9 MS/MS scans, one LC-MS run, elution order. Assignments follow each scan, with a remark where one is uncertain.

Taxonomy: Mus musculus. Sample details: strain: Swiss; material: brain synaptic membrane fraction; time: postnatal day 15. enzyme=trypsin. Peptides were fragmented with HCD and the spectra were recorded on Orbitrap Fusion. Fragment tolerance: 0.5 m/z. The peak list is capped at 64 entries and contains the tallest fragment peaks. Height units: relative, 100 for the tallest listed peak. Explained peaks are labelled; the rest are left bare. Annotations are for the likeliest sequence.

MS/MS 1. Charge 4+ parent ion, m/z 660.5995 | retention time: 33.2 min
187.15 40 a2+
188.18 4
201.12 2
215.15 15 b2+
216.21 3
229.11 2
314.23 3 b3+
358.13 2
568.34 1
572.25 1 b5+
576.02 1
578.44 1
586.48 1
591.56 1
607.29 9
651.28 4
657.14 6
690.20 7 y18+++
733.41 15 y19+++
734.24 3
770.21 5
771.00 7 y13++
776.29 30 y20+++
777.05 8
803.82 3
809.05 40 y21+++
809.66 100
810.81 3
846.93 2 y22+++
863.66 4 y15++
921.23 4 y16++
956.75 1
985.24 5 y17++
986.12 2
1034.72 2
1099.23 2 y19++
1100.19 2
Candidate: TIVEEVQDGKVISSREQVHQTTR
Est. probability: 90%

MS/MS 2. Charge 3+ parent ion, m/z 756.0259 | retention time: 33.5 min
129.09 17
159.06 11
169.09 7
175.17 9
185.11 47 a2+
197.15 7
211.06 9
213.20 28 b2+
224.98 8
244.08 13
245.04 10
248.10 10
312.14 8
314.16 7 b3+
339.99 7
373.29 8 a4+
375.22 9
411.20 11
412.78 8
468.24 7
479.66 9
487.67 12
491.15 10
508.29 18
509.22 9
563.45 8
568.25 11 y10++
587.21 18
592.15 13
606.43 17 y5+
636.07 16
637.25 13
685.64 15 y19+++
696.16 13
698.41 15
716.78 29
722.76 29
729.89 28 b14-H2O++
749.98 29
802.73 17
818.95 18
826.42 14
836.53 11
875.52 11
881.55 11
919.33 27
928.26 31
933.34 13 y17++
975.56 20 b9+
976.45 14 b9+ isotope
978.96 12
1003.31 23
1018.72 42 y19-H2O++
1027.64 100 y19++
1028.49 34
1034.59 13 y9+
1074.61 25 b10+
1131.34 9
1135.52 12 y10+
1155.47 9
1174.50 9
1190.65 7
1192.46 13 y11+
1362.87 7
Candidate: VITSDRSSEVGTDEALDDTQK
Est. probability: 98%

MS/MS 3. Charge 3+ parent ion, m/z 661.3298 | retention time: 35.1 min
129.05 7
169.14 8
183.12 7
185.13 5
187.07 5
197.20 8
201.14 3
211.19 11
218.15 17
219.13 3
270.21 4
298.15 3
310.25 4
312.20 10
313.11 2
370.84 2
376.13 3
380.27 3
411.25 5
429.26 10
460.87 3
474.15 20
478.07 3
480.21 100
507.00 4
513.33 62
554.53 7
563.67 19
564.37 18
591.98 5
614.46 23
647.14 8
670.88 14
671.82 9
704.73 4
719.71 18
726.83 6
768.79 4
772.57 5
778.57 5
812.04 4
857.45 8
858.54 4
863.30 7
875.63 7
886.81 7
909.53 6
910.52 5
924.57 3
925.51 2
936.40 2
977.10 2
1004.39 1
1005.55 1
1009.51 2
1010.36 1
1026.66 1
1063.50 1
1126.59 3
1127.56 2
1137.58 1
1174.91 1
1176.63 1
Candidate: no peptide assigned

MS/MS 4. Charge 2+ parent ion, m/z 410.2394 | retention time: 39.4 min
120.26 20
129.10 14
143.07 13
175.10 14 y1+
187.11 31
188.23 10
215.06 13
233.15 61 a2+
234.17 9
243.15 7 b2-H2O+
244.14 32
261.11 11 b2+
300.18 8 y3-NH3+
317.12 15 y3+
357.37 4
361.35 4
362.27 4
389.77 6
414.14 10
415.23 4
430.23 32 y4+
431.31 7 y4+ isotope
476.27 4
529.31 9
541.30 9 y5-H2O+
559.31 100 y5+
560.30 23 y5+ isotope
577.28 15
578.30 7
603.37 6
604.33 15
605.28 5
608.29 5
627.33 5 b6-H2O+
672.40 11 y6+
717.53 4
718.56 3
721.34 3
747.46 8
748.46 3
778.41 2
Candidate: FIEIAAR
Est. probability: 90%

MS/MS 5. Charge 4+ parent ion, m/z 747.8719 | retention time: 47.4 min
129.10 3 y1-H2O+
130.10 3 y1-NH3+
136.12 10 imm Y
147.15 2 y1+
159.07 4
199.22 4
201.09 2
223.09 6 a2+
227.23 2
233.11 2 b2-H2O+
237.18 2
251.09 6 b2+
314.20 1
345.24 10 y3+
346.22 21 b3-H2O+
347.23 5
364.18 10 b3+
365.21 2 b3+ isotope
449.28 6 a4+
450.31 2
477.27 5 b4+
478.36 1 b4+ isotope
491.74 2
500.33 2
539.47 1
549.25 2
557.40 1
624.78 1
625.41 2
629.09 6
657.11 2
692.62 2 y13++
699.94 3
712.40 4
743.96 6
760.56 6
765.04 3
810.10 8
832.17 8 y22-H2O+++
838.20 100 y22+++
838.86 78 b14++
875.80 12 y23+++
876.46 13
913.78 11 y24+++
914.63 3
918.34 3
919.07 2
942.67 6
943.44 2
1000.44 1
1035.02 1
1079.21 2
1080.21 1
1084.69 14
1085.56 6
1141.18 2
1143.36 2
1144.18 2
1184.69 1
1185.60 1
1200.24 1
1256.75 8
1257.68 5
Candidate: YSLIPEEEEEKEEAKAEGLEKPDPTK
Est. probability: 95%

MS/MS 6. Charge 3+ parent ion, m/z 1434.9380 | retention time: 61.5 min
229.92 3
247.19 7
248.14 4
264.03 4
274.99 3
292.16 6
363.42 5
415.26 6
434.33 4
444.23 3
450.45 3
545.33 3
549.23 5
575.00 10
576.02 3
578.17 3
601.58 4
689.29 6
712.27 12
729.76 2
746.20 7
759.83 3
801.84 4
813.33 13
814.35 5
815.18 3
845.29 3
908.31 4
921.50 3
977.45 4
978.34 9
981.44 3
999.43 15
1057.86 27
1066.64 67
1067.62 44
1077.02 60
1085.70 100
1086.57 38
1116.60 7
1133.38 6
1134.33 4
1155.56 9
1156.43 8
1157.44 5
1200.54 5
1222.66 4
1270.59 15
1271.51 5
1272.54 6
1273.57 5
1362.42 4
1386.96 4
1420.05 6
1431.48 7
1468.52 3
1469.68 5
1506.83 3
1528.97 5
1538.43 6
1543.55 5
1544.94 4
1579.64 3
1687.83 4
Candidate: unassigned

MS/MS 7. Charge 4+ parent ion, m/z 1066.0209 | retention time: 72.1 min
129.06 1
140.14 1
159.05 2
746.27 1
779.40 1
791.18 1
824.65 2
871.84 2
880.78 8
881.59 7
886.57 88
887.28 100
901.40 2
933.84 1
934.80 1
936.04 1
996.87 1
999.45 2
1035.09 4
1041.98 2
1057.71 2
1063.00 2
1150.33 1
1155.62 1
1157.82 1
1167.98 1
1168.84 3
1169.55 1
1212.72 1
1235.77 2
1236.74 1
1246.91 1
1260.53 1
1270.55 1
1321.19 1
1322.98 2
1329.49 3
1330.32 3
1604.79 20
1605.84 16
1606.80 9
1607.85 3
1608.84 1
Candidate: unidentified

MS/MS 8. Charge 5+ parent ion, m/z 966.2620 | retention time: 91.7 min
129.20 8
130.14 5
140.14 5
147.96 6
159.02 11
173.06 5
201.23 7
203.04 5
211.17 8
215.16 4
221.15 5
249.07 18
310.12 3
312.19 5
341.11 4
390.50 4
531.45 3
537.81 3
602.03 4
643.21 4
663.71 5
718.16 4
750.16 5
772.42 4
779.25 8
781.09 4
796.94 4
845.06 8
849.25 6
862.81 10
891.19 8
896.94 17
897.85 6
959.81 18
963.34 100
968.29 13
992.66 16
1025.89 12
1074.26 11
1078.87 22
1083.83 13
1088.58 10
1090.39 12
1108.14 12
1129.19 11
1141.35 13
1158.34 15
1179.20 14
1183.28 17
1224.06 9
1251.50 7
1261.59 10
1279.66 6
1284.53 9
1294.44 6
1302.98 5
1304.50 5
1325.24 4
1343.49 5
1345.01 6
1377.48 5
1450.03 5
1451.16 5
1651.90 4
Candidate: none found

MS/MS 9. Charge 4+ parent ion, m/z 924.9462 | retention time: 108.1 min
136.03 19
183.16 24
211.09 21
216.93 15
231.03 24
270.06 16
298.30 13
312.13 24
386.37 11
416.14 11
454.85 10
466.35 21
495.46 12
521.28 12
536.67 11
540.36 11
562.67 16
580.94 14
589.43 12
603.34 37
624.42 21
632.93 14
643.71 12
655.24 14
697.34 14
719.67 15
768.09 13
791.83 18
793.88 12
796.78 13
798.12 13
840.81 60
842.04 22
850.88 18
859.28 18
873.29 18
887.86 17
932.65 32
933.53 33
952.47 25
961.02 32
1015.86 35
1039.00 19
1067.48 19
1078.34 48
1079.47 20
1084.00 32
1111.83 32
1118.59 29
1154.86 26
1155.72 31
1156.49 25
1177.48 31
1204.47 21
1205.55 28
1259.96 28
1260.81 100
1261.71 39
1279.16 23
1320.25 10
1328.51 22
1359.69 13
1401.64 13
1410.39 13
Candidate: not identified